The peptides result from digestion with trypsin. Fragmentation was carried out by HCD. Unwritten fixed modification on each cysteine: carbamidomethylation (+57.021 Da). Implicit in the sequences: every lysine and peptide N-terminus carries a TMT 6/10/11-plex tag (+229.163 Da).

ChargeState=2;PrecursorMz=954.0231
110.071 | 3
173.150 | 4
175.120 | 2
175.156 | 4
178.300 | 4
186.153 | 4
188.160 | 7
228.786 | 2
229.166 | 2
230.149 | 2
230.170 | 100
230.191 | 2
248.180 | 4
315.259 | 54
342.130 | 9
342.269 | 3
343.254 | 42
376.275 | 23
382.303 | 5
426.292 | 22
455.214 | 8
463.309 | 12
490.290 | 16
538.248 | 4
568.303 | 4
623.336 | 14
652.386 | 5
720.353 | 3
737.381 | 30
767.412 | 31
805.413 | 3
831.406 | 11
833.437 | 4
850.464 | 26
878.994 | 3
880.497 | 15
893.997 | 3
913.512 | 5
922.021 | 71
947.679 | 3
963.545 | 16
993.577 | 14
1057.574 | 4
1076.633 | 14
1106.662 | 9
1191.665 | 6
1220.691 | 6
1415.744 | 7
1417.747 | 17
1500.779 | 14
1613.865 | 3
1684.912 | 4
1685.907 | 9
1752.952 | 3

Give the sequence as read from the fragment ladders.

Neutral mass 1906.032 Da (precursor m/z 954.0231, 2+).

y ions read from the C-terminal end; the starting point is water plus a proton (19.018):
y1 376.275: +357.257 = K(+229.16)
y2 463.309: +87.034 = S
y3 623.336: +160.027 = C(+57.02)
y4 737.381: +114.045 = N
y5 850.464: +113.083 = L/I
y6 963.545: +113.081 = L/I
y7 1076.633: +113.088 = L/I
y8 1191.665: +115.032 = D
y10 1417.747: +226.082 = possibly E + P
From the end of the y ladder to the whole peptide (MH+): 489.29 = possibly L/I + M(+15.99), or P + Y, after taking off the terminal +229.16

b series, N-terminal end first, starting from the mass of a proton (1.007):
b1 343.254: +342.247 = L/I with the terminal +229.16
b2 490.290: +147.036 = M(+15.99)
b? 831.406: +341.116 = an unassigned stretch
b? 1057.574: +226.168 = a gap consistent with L/I + L/I

These singly charged ions give only part of the sequence: LM(ox)<226.082>DLLLNCSK. Mass does not tell L from I, so L stands for either.

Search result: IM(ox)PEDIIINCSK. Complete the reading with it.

Gap 226.082 -> PE (226.095)
Peptide mass: 1906.031 Da (calculated).

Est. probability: 99%
Ion assignments: 230.170 is whole tag | 922.021 is precursor-CH4SO++ | 315.259 is a1 | 343.254 is b1 | 767.412 is b5-CH4SO | 737.381 is y4 | 850.464 is y5 | 376.275 is y1 | 426.292 is b2-CH4SO | 1417.747 is y10 | 490.290 is b2 | 963.545 is y6 | 880.497 is b6-CH4SO | 623.336 is y3 | 993.577 is b7-CH4SO | 1076.633 is y7 | 463.309 is y2 | 831.406 is b5 | 1106.662 is b8-CH4SO | 342.130 is PED internal | 455.214 is PEDI internal | 1191.665 is y8 | 652.386 is b4-CH4SO | 833.437 is y5-NH3 | 1057.574 is b7 | 720.353 is y4-NH3